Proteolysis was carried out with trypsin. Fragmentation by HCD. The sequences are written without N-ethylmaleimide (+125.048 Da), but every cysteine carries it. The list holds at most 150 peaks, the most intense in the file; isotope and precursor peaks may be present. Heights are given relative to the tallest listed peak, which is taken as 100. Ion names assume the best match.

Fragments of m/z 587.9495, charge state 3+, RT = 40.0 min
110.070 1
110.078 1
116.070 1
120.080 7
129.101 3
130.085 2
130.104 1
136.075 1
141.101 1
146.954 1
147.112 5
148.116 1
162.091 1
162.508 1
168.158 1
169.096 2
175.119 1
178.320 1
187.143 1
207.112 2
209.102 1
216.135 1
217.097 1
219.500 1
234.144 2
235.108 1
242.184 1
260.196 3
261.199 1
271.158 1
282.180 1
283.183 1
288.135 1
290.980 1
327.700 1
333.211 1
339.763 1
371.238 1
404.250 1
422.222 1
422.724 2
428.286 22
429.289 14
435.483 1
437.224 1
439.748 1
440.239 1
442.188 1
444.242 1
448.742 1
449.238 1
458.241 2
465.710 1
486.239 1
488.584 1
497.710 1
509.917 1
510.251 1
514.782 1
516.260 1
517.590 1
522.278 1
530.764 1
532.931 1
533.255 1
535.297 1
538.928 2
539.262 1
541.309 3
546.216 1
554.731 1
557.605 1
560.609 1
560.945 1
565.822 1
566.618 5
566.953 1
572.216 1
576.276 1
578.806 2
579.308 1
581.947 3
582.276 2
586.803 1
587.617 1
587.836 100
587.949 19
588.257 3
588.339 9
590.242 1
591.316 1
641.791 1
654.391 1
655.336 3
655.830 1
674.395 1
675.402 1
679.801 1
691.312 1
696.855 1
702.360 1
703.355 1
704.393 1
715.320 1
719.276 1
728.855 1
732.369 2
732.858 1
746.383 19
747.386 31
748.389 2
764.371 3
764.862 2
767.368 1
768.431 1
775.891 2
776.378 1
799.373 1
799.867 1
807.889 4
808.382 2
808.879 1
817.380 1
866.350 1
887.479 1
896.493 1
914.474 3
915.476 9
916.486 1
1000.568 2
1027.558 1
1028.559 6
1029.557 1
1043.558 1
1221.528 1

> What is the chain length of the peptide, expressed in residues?
Residue count: 15.

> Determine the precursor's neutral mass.
By the relation M = (m/z − 1.00728) × 3, M is 1760.827 Da.

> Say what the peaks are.
110.070 immonium H, 120.080 immonium F, 129.101 y1-H2O, 130.085 y1-NH3, 130.104 y1-H2O isotope, 147.112 y1, 148.116 y1 isotope, 207.112 a2, 216.135 y2-H2O, 217.097 b2-H2O, 234.144 y2, 235.108 b2, 271.158 y5++, 288.135 b3-H2O, 327.700 y6++, 333.211 y3, 404.250 y4, 439.748 y8-H2O++, 440.239 y8-NH3++, 448.742 y8++, 486.239 y12+++, 497.710 b8++, 509.917 y13+++, 510.251 y13+++ isotope, 522.278 y9++, 538.928 y14+++, 539.262 y14+++ isotope, 541.309 y5, 546.216 b9-NH3++, 554.731 b9++, 566.618 precursor-CH4SO+++, 566.953 precursor-CH4SO+++ isotope, 581.947 precursor-H2O+++, 582.276 precursor-H2O+++ isotope, 587.949 precursor+++, 590.242 b5, 654.391 y6, 655.336 y11++, 679.801 b11++, 696.855 y12-CH4SO++, 715.320 b12++, 719.276 b6, 728.855 y12++, 732.369 y13-CH4SO++, 764.371 y13++, 764.862 b13++, 768.431 y7, 775.891 y14-CH4SO++, 799.373 b14-H2O++, 807.889 y14++, 866.350 b7, 896.493 y8, 1043.558 y9, 1221.528 b10

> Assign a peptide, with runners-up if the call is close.
FSAM[Oxidation]HEFQNLHAVSK
Conf.: secure, 99%
Alternative assignments: none
Likely co-fragmented peptide: TIRYPDPAIK (2+), giving 260.196 y2, 371.238 b3, 428.286 y4, 746.383 b6, 914.474 b8, 1027.558 b9